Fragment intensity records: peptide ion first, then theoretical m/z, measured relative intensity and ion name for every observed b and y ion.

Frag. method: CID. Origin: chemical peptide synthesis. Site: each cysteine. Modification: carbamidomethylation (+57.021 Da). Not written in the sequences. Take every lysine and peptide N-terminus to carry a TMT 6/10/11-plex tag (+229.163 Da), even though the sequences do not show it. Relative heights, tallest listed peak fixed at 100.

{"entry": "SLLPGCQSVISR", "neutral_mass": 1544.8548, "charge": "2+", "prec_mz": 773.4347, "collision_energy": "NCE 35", "ms2": {"317.20": [11.00, "b1"],"345.20": [1.00, "y6²⁺"],"375.24": [2.00, "y3"],"430.29": [37.99, "b2"],"474.30": [2.00, "y4"],"502.25": [2.00, "y9²⁺"],"543.37": [68.99, "b3"],"558.80": [1.00, "y10²⁺"],"561.34": [4.00, "y5"],"615.34": [2.00, "y11²⁺"],"640.42": [2.00, "b4"],"689.39": [2.00, "y6"],"697.44": [2.00, "b5"],"857.48": [4.00, "b6"],"906.45": [4.00, "y8"],"985.53": [5.00, "b7"],"1003.50": [100.00, "y9"],"1072.57": [3.00, "b8"],"1116.58": [18.01, "y10"],"1171.63": [6.00, "b9"],"1229.67": [8.00, "y11"],"1284.72": [4.00, "b10"],"1371.75": [3.00, "b11"]}}

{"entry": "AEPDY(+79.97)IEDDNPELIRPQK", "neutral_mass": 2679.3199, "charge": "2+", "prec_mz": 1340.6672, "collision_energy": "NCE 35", "ms2": {"376.28": [4.00, "y1"],"430.25": [18.99, "b2"],"527.30": [2.00, "b3"],"601.39": [12.00, "y3"],"642.33": [48.00, "b4"],"662.40": [8.00, "y9²⁺"],"719.91": [2.00, "y10²⁺"],"757.49": [24.00, "y4"],"777.43": [2.00, "y11²⁺"],"841.95": [1.00, "y12²⁺"],"870.57": [9.00, "y5"],"885.36": [7.00, "b5"],"898.49": [2.00, "y13²⁺"],"983.66": [28.00, "y6"],"998.44": [10.00, "b6"],"1020.01": [10.00, "y14²⁺"],"1040.48": [9.00, "b15²⁺"],"1077.52": [28.00, "y15²⁺"],"1089.00": [5.00, "b16²⁺"],"1112.70": [13.00, "y7"],"1126.05": [10.00, "y16²⁺"],"1127.49": [15.00, "b7"],"1153.03": [13.00, "b17²⁺"],"1190.57": [3.00, "y17²⁺"],"1209.75": [35.01, "y8"],"1242.51": [93.02, "b8"],"1323.79": [100.00, "y9"],"1357.54": [66.02, "b9"],"1438.82": [68.99, "y10"],"1471.58": [22.00, "b10"],"1553.85": [15.00, "y11"],"1682.89": [8.00, "y12"],"1697.68": [11.00, "b12"],"1795.98": [5.00, "y13"],"1810.76": [5.00, "b13"],"1923.85": [12.00, "b14"]}}

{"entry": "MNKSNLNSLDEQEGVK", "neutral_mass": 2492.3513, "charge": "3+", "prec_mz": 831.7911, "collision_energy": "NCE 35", "ms2": {"361.21": [2.00, "b1"],"376.28": [17.00, "y1"],"416.76": [1.00, "b3²⁺"],"460.28": [2.00, "b4²⁺"],"475.34": [4.00, "y2"],"517.27": [9.00, "y7²⁺"],"532.37": [26.00, "y3"],"573.81": [9.00, "y8²⁺"],"617.33": [3.00, "y9²⁺"],"630.86": [15.00, "b7²⁺"],"661.41": [17.00, "y4"],"674.38": [24.00, "b8²⁺"],"730.92": [11.00, "b9²⁺"],"788.43": [100.00, "b10²⁺"],"789.47": [24.00, "y5"],"852.95": [23.00, "b11²⁺"],"916.98": [27.00, "b12²⁺"],"918.51": [31.01, "y6"],"919.54": [11.00, "b4"],"981.50": [33.01, "b13²⁺"],"1010.06": [16.00, "y14²⁺"],"1033.59": [18.01, "b5"],"1059.55": [18.01, "b15²⁺"],"1067.08": [2.00, "y15²⁺"],"1146.67": [7.00, "b6"],"1233.65": [5.00, "y9"],"1260.71": [2.00, "b7"],"1347.75": [5.00, "b8"],"1460.83": [1.00, "b9"],"1575.86": [2.00, "b10"]}}

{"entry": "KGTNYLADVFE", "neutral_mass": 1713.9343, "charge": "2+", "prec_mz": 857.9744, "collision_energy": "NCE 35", "ms2": {"295.13": [1.00, "y2"],"511.81": [6.00, "b5²⁺"],"568.35": [9.00, "b6²⁺"],"587.43": [2.00, "b1"],"603.87": [9.00, "b7²⁺"],"661.38": [100.00, "b8²⁺"],"710.91": [52.00, "b9²⁺"],"784.45": [26.00, "b10²⁺"],"1022.60": [1.00, "b5"],"1135.69": [2.00, "b6"],"1206.72": [1.00, "b7"],"1321.75": [1.00, "b8"],"1420.82": [1.00, "b9"]}}

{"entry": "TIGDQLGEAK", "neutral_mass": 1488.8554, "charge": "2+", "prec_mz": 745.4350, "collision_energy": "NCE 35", "ms2": {"331.22": [13.00, "b1"],"376.28": [15.00, "y1"],"444.30": [11.00, "b2"],"447.31": [30.00, "y2"],"501.32": [5.00, "b3"],"576.36": [5.00, "y3"],"616.35": [100.00, "b4"],"633.38": [34.01, "y4"],"857.49": [47.00, "b6"],"874.52": [62.99, "y6"],"914.51": [7.00, "b7"],"989.55": [6.00, "y7"],"1043.56": [29.00, "b8"],"1046.57": [27.00, "y8"],"1114.59": [12.00, "b9"],"1159.65": [17.00, "y9"]}}

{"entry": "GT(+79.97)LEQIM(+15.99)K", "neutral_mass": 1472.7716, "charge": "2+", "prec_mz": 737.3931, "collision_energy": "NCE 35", "ms2": {"287.19": [3.00, "b1"],"376.28": [50.00, "y1"],"382.73": [1.00, "y4²⁺"],"447.25": [1.00, "y5²⁺"],"468.21": [24.00, "b2"],"503.79": [5.00, "y6²⁺"],"523.31": [13.00, "y2"],"581.29": [10.00, "b3"],"594.30": [7.00, "y7²⁺"],"636.40": [14.00, "y3"],"710.33": [43.99, "b4"],"764.45": [25.00, "y4"],"838.39": [10.00, "b5"],"893.50": [21.00, "y5"],"951.47": [100.00, "b6"],"1006.58": [75.00, "y6"],"1098.51": [12.00, "b7"]}}

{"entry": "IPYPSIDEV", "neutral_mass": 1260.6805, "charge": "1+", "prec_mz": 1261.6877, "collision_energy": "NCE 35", "ms2": {"603.37": [21.00, "b3"],"659.32": [52.98, "y6"],"787.46": [6.00, "b5"],"822.39": [4.00, "y7"],"900.54": [9.00, "b6"],"919.44": [100.00, "y8"],"1015.57": [46.00, "b7"],"1144.61": [18.01, "b8"]}}